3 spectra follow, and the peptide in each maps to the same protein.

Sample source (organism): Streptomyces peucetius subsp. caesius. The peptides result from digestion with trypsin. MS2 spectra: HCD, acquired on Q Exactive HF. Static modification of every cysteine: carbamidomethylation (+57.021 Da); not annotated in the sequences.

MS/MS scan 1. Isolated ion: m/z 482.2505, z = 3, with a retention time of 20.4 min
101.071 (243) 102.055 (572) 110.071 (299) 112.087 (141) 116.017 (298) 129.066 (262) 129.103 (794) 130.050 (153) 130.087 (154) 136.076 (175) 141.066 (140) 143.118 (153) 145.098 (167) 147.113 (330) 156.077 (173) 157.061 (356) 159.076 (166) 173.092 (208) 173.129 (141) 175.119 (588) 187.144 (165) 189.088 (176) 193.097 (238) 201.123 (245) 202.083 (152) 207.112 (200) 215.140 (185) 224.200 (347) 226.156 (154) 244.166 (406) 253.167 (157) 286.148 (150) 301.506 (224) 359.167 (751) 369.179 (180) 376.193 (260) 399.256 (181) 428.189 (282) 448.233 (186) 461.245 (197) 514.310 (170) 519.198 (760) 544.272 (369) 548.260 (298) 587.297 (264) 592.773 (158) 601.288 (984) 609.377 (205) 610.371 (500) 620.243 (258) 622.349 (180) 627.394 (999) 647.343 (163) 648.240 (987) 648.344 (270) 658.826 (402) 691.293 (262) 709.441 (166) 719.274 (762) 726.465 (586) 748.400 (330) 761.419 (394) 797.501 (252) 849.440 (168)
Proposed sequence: RSDCEAVLRNPK
Probability: 0.99
Peak annotations:
101.071 (243) [none] 102.055 (572) [E immonium] 110.071 (299) [none] 112.087 (141) [R-NH3 immonium] 116.017 (298) [none] 129.066 (262) [none] 129.103 (794) [y1-H2O] 130.050 (153) [none] 130.087 (154) [y1-NH3] 136.076 (175) [none] 141.066 (140) [none] 143.118 (153) [none] 145.098 (167) [none] 147.113 (330) [y1] 156.077 (173) [none] 157.061 (356) [none] 159.076 (166) [none] 173.092 (208) [none] 173.129 (141) [none] 175.119 (588) [none] 187.144 (165) [none] 189.088 (176) [none] 193.097 (238) [none] 201.123 (245) [none] 202.083 (152) [none] 207.112 (200) [none] 215.140 (185) [none] 224.200 (347) [none] 226.156 (154) [y2-H2O] 244.166 (406) [y2] 253.167 (157) [none] 286.148 (150) [none] 301.506 (224) [none] 359.167 (751) [b3] 369.179 (180) [none] 376.193 (260) [none] 399.256 (181) [y7++] 428.189 (282) [none] 448.233 (186) [none] 461.245 (197) [none] 514.310 (170) [y4] 519.198 (760) [b4] 544.272 (369) [b9++] 548.260 (298) [none] 587.297 (264) [none] 592.773 (158) [b10-NH3++] 601.288 (984) [b10++] 609.377 (205) [none] 610.371 (500) [y5-NH3] 620.243 (258) [a5] 622.349 (180) [none] 627.394 (999) [y5] 647.343 (163) [none] 648.240 (987) [b5] 648.344 (270) [none] 658.826 (402) [none] 691.293 (262) [none] 709.441 (166) [y6-NH3] 719.274 (762) [b6] 726.465 (586) [y6] 748.400 (330) [none] 761.419 (394) [none] 797.501 (252) [y7] 849.440 (168) [none]

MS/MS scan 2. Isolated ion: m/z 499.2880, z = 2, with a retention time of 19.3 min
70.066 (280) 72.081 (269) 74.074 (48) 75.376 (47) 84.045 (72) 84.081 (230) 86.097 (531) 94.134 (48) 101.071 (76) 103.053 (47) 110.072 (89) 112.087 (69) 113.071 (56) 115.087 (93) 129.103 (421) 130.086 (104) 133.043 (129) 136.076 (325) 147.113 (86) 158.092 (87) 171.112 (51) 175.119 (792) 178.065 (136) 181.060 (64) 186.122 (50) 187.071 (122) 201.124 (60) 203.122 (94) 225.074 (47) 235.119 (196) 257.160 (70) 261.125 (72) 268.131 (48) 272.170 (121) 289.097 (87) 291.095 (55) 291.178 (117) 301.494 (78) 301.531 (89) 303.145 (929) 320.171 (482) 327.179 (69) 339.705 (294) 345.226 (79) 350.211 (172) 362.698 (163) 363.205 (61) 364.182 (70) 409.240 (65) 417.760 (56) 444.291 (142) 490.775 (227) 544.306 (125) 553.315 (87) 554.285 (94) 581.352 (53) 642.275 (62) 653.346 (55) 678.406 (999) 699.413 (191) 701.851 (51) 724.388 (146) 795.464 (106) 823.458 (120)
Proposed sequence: YRPHVAVR
Probability: 0.99
Peak annotations:
70.066 (280) [P immonium] 72.081 (269) [V immonium] 74.074 (48) [none] 75.376 (47) [none] 84.045 (72) [none] 84.081 (230) [none] 86.097 (531) [none] 94.134 (48) [none] 101.071 (76) [none] 103.053 (47) [none] 110.072 (89) [H immonium] 112.087 (69) [R-NH3 immonium] 113.071 (56) [none] 115.087 (93) [none] 129.103 (421) [none] 130.086 (104) [none] 133.043 (129) [none] 136.076 (325) [Y immonium] 147.113 (86) [none] 158.092 (87) [y1-NH3] 171.112 (51) [VA internal] 175.119 (792) [y1] 178.065 (136) [none] 181.060 (64) [none] 186.122 (50) [none] 187.071 (122) [none] 201.124 (60) [none] 203.122 (94) [none] 225.074 (47) [none] 235.119 (196) [PH internal] 257.160 (70) [y2-NH3] 261.125 (72) [none] 268.131 (48) [none] 272.170 (121) [none] 289.097 (87) [none] 291.095 (55) [none] 291.178 (117) [y5++] 301.494 (78) [none] 301.531 (89) [none] 303.145 (929) [b2-NH3] 320.171 (482) [b2] 327.179 (69) [b5++] 339.705 (294) [y6++] 345.226 (79) [y3] 350.211 (172) [none] 362.698 (163) [b6++] 363.205 (61) [none] 364.182 (70) [none] 409.240 (65) [y7-NH3++] 417.760 (56) [y7++] 444.291 (142) [y4] 490.775 (227) [parent-NH3++] 544.306 (125) [none] 553.315 (87) [none] 554.285 (94) [b4] 581.352 (53) [y5] 642.275 (62) [none] 653.346 (55) [b5] 678.406 (999) [y6] 699.413 (191) [none] 701.851 (51) [none] 724.388 (146) [b6] 795.464 (106) [a7] 823.458 (120) [b7]

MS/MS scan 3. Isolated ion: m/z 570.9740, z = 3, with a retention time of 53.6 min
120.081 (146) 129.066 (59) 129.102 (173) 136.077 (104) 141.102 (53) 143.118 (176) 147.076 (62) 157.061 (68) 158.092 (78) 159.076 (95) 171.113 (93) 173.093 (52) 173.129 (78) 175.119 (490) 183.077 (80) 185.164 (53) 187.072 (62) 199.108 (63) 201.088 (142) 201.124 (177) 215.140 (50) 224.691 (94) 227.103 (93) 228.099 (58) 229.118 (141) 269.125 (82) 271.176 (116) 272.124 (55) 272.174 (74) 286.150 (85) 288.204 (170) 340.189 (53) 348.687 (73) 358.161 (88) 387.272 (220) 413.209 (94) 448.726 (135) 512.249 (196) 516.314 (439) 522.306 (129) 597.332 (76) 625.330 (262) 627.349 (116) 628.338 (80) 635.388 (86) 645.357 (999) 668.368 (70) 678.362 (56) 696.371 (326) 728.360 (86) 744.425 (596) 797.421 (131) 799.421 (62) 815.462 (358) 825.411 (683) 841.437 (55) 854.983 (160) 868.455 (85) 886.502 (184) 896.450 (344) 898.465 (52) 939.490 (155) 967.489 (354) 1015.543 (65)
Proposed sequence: ERPELAEAAVEEVLR
Probability: 0.99
Peak annotations:
120.081 (146) [none] 129.066 (59) [none] 129.102 (173) [none] 136.077 (104) [none] 141.102 (53) [none] 143.118 (176) [AV-CO internal] 147.076 (62) [none] 157.061 (68) [none] 158.092 (78) [y1-NH3] 159.076 (95) [none] 171.113 (93) [AV internal] 173.093 (52) [AE-CO internal] 173.129 (78) [none] 175.119 (490) [y1] 183.077 (80) [AE-H2O internal] 185.164 (53) [none] 187.072 (62) [none] 199.108 (63) [PE-CO internal] 201.088 (142) [AE internal] 201.124 (177) [VE-CO internal] 215.140 (50) [none] 224.691 (94) [none] 227.103 (93) [PE internal] 228.099 (58) [none] 229.118 (141) [VE internal] 269.125 (82) [b2-NH3] 271.176 (116) [y2-NH3] 272.124 (55) [AEA internal] 272.174 (74) [none] 286.150 (85) [b2] 288.204 (170) [y2] 340.189 (53) [PEL internal] 348.687 (73) [b6++] 358.161 (88) [VEE internal] 387.272 (220) [y3] 413.209 (94) [b7++] 448.726 (135) [b8++] 512.249 (196) [b4] 516.314 (439) [y4] 522.306 (129) [none] 597.332 (76) [a5] 625.330 (262) [b5] 627.349 (116) [y5-H2O] 628.338 (80) [y5-NH3] 635.388 (86) [none] 645.357 (999) [y5] 668.368 (70) [a6] 678.362 (56) [b6-H2O] 696.371 (326) [b6] 728.360 (86) [none] 744.425 (596) [y6] 797.421 (131) [a7] 799.421 (62) [none] 815.462 (358) [y7] 825.411 (683) [b7] 841.437 (55) [none] 854.983 (160) [none] 868.455 (85) [a8] 886.502 (184) [y8] 896.450 (344) [b8] 898.465 (52) [none] 939.490 (155) [a9] 967.489 (354) [b9] 1015.543 (65) [y9]

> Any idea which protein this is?
Putative cytochrome P450 (cyp0831, Q70AR7).

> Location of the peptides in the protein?
RSDCEAVLRNPK (47-58), ERPELAEAAVEEVLR (266-280), YRPHVAVR (381-388).

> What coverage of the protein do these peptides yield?
35/419 residues (8%).